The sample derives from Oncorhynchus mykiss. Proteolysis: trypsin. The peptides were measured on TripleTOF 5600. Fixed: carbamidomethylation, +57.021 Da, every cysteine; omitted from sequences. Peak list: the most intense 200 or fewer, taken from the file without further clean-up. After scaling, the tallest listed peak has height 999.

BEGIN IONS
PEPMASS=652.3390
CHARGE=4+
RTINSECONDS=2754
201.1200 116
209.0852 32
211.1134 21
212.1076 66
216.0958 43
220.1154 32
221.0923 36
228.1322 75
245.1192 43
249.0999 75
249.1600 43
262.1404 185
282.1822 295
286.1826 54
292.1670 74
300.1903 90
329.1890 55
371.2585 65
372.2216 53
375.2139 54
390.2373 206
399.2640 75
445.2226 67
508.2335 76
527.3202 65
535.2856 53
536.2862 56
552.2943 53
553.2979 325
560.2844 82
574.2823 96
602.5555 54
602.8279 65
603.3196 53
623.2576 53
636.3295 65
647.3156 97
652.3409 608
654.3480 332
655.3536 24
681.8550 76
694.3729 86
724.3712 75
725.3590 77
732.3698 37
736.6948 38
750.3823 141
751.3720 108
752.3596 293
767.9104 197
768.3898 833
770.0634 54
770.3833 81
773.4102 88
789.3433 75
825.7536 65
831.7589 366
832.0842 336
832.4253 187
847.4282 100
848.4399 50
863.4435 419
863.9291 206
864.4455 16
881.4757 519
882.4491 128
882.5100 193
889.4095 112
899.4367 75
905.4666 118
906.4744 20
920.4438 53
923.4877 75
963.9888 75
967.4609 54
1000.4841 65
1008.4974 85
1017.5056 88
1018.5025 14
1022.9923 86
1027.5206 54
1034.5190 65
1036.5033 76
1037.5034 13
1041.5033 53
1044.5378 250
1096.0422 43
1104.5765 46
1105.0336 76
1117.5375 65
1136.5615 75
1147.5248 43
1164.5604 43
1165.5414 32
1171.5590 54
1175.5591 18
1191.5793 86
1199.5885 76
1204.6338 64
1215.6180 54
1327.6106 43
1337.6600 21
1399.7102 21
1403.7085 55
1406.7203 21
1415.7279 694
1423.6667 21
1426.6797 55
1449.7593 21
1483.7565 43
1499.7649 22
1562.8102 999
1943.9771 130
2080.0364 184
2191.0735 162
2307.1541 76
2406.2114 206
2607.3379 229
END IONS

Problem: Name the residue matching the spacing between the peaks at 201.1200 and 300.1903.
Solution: The difference is 99.0703, which corresponds to valine (V), residue mass 99.0684.

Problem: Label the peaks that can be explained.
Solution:
- b(14), 1562.8102
- y(6), 768.3898
- b(13), 1415.7279
- precursor 4+, 652.3409
- y(7), 881.4757
- b(15) 2+, 863.4435
- y(21) 3+, 831.7589
- y(5), 654.3480
- y(4), 553.2979
- b(3)-H2O, 282.1822
- y(8), 1044.5378
- y(3), 390.2373
- y(20), 2406.2114
- y(2), 262.1404
- y(17), 2080.0364
- y(18)-NH3, 2191.0735
- y(6)-H2O, 750.3823
- b(2), 201.1200
- y(6)-NH3, 751.3720
- b(3), 300.1903
- b(14)-NH3 2+, 773.4102
- y(19), 2307.1541
- b(4), 399.2640
- int. YK, 292.1670
- b(5), 527.3202
- b(11) 2+, 602.8279
- y(5)-H2O, 636.3295
- b(11), 1204.6338
- b(18) 2+, 1027.5206
- y(3)-H2O, 372.2216
- y(4)-H2O, 535.2856
- y(18)-NH3 2+, 1096.0422
- y(18) 3+, 736.6948
- y(5) isotope, 655.3536

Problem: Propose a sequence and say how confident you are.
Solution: ISVVQHSERPAPNFYLNTYKDK
Conf.: very high